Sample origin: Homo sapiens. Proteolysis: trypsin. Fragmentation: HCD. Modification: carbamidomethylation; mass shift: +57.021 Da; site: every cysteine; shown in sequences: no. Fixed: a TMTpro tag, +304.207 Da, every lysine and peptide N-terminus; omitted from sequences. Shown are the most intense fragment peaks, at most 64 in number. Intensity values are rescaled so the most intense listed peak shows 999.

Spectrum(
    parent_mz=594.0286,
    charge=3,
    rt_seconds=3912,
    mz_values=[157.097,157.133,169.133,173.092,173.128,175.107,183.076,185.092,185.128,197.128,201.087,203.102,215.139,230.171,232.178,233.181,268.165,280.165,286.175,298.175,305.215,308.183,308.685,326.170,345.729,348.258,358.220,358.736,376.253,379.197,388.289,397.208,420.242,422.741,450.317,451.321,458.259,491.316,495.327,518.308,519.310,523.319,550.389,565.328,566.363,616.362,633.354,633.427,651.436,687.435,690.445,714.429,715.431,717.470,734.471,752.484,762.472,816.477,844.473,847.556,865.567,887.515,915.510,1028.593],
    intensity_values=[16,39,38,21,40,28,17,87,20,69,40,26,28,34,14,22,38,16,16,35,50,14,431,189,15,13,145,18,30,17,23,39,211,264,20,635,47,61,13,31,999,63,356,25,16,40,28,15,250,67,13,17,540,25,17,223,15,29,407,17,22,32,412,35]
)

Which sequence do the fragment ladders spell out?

With m/z 594.0286 and charge 3+, the precursor has a neutral mass of 1779.064 Da.

With water plus a proton (19.018) as the starting point, the y ladder from the C-terminus reads:
y1 451.321: +432.303 = K(+304.21)
y2 550.389: +99.068 = V
y3 651.436: +101.047 = T
y4 752.484: +101.048 = T
y5 865.567: +113.083 = L/I
Gap from the last y ion to MH+: 914.50 = an unread stretch

Stepping through the b ions from the N-terminus, beginning from a proton (1.007):
b1 420.242: +419.235 = D with the terminal +304.21
b2 519.310: +99.068 = V
b3 616.362: +97.052 = P
b4 715.431: +99.069 = V
b5 844.473: +129.042 = E
b6 915.510: +71.037 = A
b7 1028.593: +113.083 = L/I

Peptide matched to the spectrum: DVPVEALTTVK, computed mass 1779.064 Da. Telling L from I takes more than these masses.

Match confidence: 0.99
Peak assignments: 157.13 is int. AL-CO, 169.13 is int. VP-CO, 173.09 is int. EA-CO, 175.11 is int. TT-CO, 183.08 is int. EA-H2O, 185.09 is int. TT-H2O, 185.13 is int. AL, 197.13 is int. VP, 201.09 is int. EA, 203.10 is int. TT, 215.14 is int. LT, 268.17 is int. ALT-H2O, 286.18 is int. ALT, 305.22 is tag ion, 326.17 is int. PVE, 397.21 is int. PVEA, 420.24 is b1, 451.32 is y1, 491.32 is a2, 519.31 is b2, 550.39 is y2, 616.36 is b3, 633.43 is y3-H2O, 651.44 is y3, 687.44 is a4, 715.43 is b4, 734.47 is y4-H2O, 752.48 is y4, 816.48 is a5, 844.47 is b5, 847.56 is y5-H2O, 865.57 is y5, 887.52 is a6, 915.51 is b6, 1028.59 is b7